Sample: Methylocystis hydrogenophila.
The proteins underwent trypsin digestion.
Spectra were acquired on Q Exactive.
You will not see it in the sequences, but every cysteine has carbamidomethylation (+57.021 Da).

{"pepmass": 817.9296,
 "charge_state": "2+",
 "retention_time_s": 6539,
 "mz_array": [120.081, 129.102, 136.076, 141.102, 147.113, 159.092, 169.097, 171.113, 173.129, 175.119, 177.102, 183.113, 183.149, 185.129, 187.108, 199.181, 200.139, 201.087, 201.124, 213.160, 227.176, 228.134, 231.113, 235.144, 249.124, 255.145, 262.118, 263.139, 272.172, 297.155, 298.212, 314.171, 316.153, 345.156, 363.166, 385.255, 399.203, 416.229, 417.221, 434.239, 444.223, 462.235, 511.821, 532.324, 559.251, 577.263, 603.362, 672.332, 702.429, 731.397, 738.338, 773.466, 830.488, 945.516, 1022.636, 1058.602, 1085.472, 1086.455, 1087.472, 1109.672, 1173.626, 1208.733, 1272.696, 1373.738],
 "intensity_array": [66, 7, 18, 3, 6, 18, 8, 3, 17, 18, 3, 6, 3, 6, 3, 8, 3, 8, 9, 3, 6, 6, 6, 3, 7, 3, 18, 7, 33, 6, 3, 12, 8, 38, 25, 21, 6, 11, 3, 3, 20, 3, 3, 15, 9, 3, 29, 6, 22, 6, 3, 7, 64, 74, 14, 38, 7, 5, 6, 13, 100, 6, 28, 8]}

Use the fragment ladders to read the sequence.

Charge 2+ and m/z 817.9296 put the neutral mass of the precursor at 1633.845 Da.

Stepping through the y ions from the C-terminus, beginning from water plus a proton (19.018):
y1 175.119: +156.101 = R
y2 272.172: +97.053 = P
y3 385.255: +113.083 = L/I
y4 532.324: +147.069 = F
y5 603.362: +71.038 = A
y6 702.429: +99.067 = V
y7 773.466: +71.037 = A
y8 830.488: +57.022 = G
y9 945.516: +115.028 = D
y10 1058.602: +113.086 = L/I
y11 1173.626: +115.024 = D
y12 1272.696: +99.070 = V
y13 1373.738: +101.042 = T
Mass difference, last y ion to MH+: 261.11 = perhaps F + N (order unknown)

b series, N-terminal residue first, counted from a proton (1.007):
b 262.118: +261.111 = perhaps F + N (order unknown)
b 363.166: +101.048 = T
b 462.235: +99.069 = V
b 577.263: +115.028 = D

Sequence with mass gaps: <261.111>TVDLDGAVAFLPR. Leu and Ile weigh the same, so both are written L.

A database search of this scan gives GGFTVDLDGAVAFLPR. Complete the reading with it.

261.111 Da is GGF, whose residues add up to 261.111.
Total: 1633.846 Da calculated, 1633.845 Da from the precursor.

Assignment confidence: 99%
Annotated peaks: 120.081 (Imm-F) | 171.113 (int. AV) | 173.129 (int. TV-28) | 175.119 (y1) | 183.113 (int. TV-18) | 201.124 (int. TV) | 228.134 (int. GAV) | 231.113 (int. FT-18) | 249.124 (int. FT) | 255.145 (y2-17) | 262.118 (b3) | 272.172 (y2) | 316.153 (int. TVD) | 345.156 (b4-18) | 363.166 (b4) | 385.255 (y3) | 434.239 (a5) | 444.223 (b5-18) | 462.235 (b5) | 532.324 (y4) | 559.251 (b6-18) | 577.263 (b6) | 603.362 (y5) | 672.332 (b7-18) | 702.429 (y6) | 773.466 (y7) | 830.488 (y8) | 945.516 (y9) | 1058.602 (y10) | 1173.626 (y11) | 1272.696 (y12) | 1373.738 (y13)